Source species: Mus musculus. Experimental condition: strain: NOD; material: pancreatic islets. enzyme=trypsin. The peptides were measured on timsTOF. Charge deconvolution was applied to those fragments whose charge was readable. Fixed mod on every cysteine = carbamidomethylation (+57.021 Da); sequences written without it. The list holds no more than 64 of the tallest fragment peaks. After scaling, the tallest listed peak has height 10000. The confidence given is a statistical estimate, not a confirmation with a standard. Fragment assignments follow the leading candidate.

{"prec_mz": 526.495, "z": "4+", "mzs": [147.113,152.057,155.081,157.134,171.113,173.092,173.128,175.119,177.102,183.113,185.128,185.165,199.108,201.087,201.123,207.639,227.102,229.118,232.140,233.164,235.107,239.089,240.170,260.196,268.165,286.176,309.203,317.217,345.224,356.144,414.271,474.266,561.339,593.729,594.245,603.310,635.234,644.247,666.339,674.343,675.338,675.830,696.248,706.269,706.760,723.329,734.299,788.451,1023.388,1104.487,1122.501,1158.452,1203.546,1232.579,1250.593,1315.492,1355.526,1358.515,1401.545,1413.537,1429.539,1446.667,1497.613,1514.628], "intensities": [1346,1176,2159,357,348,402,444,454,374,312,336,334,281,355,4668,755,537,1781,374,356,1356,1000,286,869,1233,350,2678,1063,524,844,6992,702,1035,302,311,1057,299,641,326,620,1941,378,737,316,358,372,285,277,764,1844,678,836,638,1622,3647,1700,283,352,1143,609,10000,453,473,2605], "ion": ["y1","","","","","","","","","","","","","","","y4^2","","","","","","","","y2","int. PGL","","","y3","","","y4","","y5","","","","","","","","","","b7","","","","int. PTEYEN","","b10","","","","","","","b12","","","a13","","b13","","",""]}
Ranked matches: {"AAESLADPTEYENLFPGLK + a calcium ion in place of two protons (+37.947 Da) (site open)": "good"}
Source protein: Coatomer subunit beta' (Copb2, O55029)
Measured neutral mass: 2101.951 Da